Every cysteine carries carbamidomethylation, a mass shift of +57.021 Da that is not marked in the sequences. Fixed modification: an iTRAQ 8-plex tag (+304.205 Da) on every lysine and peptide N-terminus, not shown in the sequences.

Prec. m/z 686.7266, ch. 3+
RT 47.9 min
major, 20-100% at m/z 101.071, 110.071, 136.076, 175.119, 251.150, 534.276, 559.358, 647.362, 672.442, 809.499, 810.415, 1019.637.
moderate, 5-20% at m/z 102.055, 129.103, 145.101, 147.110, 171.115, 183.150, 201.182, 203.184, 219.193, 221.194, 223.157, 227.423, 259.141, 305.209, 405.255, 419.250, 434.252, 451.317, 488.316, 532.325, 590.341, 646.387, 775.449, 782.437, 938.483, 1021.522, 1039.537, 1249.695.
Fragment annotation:
* 175.12 = y1
* 488.32 = y4
* 559.36 = y5
* 672.44 = y6
* 809.50 = y7
* 405.26 = y7^2
* 1019.64 = y9
* 419.25 = b1
* 534.28 = b2
* 647.36 = b3
* 810.42 = b4
* 938.48 = b5
* 1039.54 = b6
* 1249.70 = b8
* 259.14 = y2-17
* 1021.52 = b6-18
* 782.44 = a4
* 171.12 = AV internal
* 223.16 = LH-28 internal
* 251.15 = LH internal
* 532.33 = PLHLA internal
* 101.07 = imm(Q)
* 110.07 = imm(H)
* 136.08 = imm(Y)
Best match: NDLYQTPLHLAVITR (99%)
Molecular formula: C86[13C]7H152N25[15N]O26
Theoretical neutral mass: 2057.1576 Da
Precursor mass error: +0.2 ppm
Share of listed intensity explained: 79%
Cleavages seen: 11 of 14
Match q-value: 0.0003

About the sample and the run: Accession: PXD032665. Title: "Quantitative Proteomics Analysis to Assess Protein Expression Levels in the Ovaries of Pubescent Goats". Material from Capra hircus was analysed. Experimental condition: strain: Anhui white goat; material: ovary; itraq mix: prepubertal and pubertal ovaries. Peptides were generated by digestion with trypsin. Acquired on Q Exactive HF.